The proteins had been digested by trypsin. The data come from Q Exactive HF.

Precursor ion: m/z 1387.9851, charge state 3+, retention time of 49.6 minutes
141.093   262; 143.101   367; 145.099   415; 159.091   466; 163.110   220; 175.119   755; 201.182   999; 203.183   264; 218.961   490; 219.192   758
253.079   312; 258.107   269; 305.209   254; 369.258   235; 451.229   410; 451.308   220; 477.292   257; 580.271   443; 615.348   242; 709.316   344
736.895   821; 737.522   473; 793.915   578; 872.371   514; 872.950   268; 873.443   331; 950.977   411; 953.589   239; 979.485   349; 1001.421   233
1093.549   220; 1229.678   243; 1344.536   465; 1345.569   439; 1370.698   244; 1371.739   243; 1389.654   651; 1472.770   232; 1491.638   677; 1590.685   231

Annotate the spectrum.
175.119 [y1], 451.229 [y3], 580.271 [y4], 709.316 [y5], 872.371 [y6], 1001.421 [y7], 1491.638 [y11], 1590.685 [y12], 1345.569 [y22 2+], 737.522 [b1], 369.258 [b1 2+], 953.589 [b3], 477.292 [b3 2+], 1229.678 [b5], 615.348 [b5 2+], 1472.770 [b7], 736.895 [b7 2+], 793.915 [b9 2+], 950.977 [b11 2+], 979.485 [b12 2+], 1093.549 [b14 2+], 258.107 [internal-EQ], 159.091 [imm. W], 305.209 [tag ion]

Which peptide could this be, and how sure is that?
(itraq8)-K(itraq8)SEFEQDGGWQGLDEQEVFSQQEYEEFER
P(correct): 99%